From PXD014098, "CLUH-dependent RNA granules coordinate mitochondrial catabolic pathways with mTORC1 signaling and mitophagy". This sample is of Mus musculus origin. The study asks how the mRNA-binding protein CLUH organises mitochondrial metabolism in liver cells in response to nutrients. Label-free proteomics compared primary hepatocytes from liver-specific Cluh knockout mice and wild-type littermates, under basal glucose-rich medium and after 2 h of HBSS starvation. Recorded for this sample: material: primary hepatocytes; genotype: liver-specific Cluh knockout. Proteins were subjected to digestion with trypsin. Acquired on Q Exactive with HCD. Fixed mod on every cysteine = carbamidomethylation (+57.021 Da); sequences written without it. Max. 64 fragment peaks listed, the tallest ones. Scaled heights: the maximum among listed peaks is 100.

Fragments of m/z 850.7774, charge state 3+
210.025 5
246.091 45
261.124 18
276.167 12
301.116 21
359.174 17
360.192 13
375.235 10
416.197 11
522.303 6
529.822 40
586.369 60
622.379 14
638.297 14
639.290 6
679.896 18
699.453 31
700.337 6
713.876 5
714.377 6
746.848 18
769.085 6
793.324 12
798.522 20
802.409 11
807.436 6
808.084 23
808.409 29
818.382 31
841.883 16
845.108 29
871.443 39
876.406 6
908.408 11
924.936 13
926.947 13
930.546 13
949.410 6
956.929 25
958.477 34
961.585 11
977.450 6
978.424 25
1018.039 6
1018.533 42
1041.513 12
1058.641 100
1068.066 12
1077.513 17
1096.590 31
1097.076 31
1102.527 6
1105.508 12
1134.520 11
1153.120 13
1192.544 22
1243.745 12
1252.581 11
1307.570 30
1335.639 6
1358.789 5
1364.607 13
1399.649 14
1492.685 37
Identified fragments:
586.369  y5
699.453  y6
798.522  y7
961.585  y8
1058.641  y9
529.822  y9++
1243.745  y11
622.379  y11++
1358.789  y12
679.896  y12++
1018.533  y18++
1068.066  y19++
1096.590  y20++
1153.120  y21++
769.085  y21+++
246.091  b2
359.174  b3
416.197  b4
1077.513  b10
1192.544  b11
1307.570  b12
1364.607  b13
1492.685  b14
746.848  b14++
845.108  prec-NH3+++
261.124  PY internal
360.192  PYV internal
Rank 1: MNLGVGAYRDDN[Deamidated]GKPYVLPSVRK (secure, 99%)
Modified residues: deamidation on N12
Share of listed intensity explained: 57%
Cleavages seen: 13 of 22
Observed mass: 2549.310 Da
Stretches of unproven order: M1-N2, G6-D10, P19-K23